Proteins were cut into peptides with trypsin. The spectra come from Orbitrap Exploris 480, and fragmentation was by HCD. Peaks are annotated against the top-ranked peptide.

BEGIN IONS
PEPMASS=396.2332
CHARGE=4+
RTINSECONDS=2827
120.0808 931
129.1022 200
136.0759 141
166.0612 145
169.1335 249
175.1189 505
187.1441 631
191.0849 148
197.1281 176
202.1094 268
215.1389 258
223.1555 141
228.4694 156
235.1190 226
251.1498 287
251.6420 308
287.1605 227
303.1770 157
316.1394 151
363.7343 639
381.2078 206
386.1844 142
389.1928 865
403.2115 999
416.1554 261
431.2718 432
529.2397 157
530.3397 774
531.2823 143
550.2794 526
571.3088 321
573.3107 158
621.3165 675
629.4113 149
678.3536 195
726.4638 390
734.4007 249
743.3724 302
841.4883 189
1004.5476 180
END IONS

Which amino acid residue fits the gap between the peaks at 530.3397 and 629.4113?
The gap amounts to 99.0716; the matching residue is valine (V) at residue mass 99.0684.

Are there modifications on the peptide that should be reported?
No, there is none to report.

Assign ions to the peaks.
136.08: Y immonium
175.12: y1
187.14: a2
197.13: b2-18
215.14: b2
303.18: y2
363.73: y6(2+)
381.21: y9(3+)
416.16: int(HYD)
431.27: y3
529.24: int(LHYD)
530.34: y4
571.31: y9(2+)
629.41: y5
726.46: y6
841.49: y7
1004.55: y8

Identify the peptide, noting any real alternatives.
LTLLHYDPVVKQR (near certain, 99%)

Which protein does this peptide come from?
Large ribosomal subunit protein bL33m (MRPL33, O75394), residues 41 to 53.